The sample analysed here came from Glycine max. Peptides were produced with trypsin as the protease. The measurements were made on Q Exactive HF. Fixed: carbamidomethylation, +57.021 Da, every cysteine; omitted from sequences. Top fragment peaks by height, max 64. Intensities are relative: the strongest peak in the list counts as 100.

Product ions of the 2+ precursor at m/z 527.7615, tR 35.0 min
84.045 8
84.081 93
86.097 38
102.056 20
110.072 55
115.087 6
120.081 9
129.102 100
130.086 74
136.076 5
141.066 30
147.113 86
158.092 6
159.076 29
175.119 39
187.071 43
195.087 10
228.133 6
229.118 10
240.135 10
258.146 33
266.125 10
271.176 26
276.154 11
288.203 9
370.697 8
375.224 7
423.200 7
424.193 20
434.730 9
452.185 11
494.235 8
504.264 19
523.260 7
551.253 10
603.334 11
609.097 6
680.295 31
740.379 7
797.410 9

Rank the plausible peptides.
ADAGHVEVEK
Probability: 99%
Lower-ranked matches: none

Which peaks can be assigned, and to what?
84.045: imm(E-H2O)
84.081: imm(K-NH3)
102.056: imm(E)
110.072: imm(H)
129.102: y1-H2O
130.086: y1-NH3
147.113: y1
159.076: a2
187.071: b2
195.087: int(GH)
229.118: int(VE)
258.146: y2-H2O
266.125: int(AGH)
276.154: y2
370.697: y6 2+
375.224: y3
423.200: int(GHVE)
424.193: a5
434.730: y8 2+
452.185: b5
504.264: y4
523.260: a6
551.253: b6
603.334: y5
680.295: b7
797.410: y7

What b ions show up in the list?
b2, b5, b6 and b7.

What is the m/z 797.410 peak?
The peak at m/z 797.410 is the ion y7, which here means the last 7 residues (GHVEVEK), charge 1+.

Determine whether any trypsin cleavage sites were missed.
None were missed.

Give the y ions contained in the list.
y1, y2, y3, y4, y5, y6, y7 and y8.